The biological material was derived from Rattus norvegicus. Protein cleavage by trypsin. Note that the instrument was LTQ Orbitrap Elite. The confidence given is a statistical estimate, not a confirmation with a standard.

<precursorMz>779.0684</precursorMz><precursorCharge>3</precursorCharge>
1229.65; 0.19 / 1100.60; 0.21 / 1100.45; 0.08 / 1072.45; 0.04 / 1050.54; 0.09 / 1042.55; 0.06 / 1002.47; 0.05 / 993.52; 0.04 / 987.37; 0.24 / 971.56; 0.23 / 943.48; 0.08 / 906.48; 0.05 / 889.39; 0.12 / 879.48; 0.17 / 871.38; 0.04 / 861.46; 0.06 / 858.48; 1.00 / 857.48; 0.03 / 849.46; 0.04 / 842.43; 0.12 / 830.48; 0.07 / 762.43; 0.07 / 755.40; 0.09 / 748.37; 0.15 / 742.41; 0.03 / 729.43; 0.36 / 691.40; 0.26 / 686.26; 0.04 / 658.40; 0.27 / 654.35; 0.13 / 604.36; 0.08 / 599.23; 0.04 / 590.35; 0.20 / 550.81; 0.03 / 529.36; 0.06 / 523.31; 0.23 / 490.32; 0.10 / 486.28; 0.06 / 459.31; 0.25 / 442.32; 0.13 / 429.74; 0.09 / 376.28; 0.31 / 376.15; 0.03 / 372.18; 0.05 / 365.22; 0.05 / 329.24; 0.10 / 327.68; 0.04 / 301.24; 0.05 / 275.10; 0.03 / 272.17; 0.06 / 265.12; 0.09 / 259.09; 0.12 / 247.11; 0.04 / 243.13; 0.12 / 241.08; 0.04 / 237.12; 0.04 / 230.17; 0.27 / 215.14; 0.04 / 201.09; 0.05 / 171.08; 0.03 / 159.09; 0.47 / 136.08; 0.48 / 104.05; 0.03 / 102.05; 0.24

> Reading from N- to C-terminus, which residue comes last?
Lysine (K)

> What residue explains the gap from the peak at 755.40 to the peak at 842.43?
The match is serine (S): gap 87.03, residue mass 87.03.

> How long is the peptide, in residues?
Length: 16 residues.

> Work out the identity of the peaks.
376.28 is y1 | 523.31 is y2 | 654.35 is y3 | 327.68 is y3++ | 755.40 is y4 | 842.43 is y5 | 943.48 is y6 | 329.24 is b1 | 442.32 is b2 | 529.36 is b3 | 658.40 is b4 | 729.43 is b5 | 858.48 is b6 | 971.56 is b7 | 1100.60 is b8 | 1229.65 is b9 | 459.31 is y2-CH4SO | 590.35 is y3-CH4SO | 691.40 is y4-CH4SO | 879.48 is y6-CH4SO | 1042.55 is y7-CH4SO | 301.24 is a1 | 830.48 is a6 | 201.09 is int(EA) | 215.14 is int(EL-CO) | 237.12 is int(YT-CO) | 241.08 is int(EE-H2O) | 243.13 is int(EL) | 247.11 is int(YT-H2O) | 259.09 is int(EE) | 265.12 is int(YT) | 372.18 is int(ELE) | 102.05 is E immonium | 104.05 is M immonium | 136.08 is Y immonium | 230.17 is tag ion

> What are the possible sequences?
[+229.1629]-VISEAELEEYTSTMM[+15.9949]K[+229.1629]
Confidence: almost certain, 98%
Other possibilities: none found

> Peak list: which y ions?
y1, y2, y3, y4, y5 and y6.